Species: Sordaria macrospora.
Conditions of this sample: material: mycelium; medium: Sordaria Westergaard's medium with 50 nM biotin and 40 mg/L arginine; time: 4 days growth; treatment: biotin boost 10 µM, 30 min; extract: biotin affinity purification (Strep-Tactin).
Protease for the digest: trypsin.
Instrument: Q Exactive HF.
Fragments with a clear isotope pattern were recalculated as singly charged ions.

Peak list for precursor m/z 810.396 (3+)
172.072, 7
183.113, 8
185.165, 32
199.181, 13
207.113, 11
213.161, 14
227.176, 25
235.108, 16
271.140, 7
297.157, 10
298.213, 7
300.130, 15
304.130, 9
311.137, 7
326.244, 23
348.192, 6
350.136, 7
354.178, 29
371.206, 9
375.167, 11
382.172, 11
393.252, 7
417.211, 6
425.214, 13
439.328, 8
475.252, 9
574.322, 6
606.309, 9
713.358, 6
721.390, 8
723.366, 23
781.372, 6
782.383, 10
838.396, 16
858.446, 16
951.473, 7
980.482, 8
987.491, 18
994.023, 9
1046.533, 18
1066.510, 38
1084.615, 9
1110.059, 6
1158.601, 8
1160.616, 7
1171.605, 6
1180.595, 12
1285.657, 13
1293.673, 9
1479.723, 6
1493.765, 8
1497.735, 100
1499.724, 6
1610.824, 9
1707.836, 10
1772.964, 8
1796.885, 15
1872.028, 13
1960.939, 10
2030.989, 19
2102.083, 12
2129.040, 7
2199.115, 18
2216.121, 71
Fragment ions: 271.140 = internal NGV | 300.130 = b4 | 350.136 = internal YAS(fo) | 382.172 = b5-17 | 475.252 = y4 | 574.322 = y5 | 721.390 = y6 | 858.446 = y7 | 980.482 = y17^2+ | 987.491 = y8 | 1171.605 = y10 | 1285.657 = y11 | 1479.723 = y13-18 | 1497.735 = y13 | 1610.824 = y14 | 1707.836 = y15-18 | 1796.885 = y16 | 2030.989 = y18
Call: GANGVAYAS(fo)LPDNAIEHFVEQAK
Reliability: 90%
Mods: formylation on S9
Monoisotopic mass: 2428.1659 Da
Share of listed intensity explained: 32%
Cleavages seen: 13 of 22
Protein: Pyruvate carboxylase (SMACR_05967, A0A8S8ZUM7)
Taxon: Sordaria macrospora
Order taken from the database: G1-G4, A8-S9, P11-D12, A14-I15, E20-K23